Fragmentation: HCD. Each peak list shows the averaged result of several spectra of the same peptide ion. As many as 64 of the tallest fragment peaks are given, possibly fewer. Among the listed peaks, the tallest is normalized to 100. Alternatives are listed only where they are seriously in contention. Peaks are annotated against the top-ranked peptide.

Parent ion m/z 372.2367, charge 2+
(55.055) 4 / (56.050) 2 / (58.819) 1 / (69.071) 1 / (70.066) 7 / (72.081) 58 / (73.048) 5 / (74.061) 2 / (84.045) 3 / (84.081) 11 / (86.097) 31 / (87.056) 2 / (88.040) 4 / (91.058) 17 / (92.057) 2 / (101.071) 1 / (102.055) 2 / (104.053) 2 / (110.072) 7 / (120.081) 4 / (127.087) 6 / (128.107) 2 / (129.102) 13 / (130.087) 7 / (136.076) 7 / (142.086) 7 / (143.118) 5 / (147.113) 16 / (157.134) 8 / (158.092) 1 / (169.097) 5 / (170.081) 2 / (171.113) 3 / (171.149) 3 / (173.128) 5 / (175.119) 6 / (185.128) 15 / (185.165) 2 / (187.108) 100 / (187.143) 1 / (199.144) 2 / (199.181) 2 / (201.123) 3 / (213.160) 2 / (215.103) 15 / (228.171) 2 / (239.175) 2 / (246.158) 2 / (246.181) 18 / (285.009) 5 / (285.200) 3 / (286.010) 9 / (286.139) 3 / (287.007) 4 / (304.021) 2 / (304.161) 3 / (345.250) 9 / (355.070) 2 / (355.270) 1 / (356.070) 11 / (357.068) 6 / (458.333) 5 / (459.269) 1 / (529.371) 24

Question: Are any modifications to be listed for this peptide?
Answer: No, nothing to report.

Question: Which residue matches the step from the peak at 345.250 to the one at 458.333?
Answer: It works out to 113.083, which fits leucine or isoleucine (L/I) (residue mass 113.084).

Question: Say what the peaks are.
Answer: imm V 72.081, imm K-NH3 84.081, imm L/I 86.097, a1 88.040, y1-H2O 129.102, y1-NH3 130.087, internal VA-CO 143.118, y1 147.113, internal AI-CO 157.134, internal VA 171.113, internal VV-CO 171.149, internal AI 185.128, internal IV-CO 185.165, a2 187.108, internal VV 199.144, internal IV 213.160, b2 215.103, y2-H2O 228.171, y2 246.181, b3 286.139, y3 345.250, y4 458.333, y5 529.371

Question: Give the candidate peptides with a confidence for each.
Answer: DVAIVVK
Confidence: firm

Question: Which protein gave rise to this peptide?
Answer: Bifunctional purine biosynthesis protein PurH (purH, P15639), residues 143 to 149.

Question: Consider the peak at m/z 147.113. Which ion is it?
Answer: Ion: y1. m/z: 147.113. Corresponds to the last residue (K), charge 1+.

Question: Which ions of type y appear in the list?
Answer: y1, y2, y3, y4 and y5.

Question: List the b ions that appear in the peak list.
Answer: b2 and b3.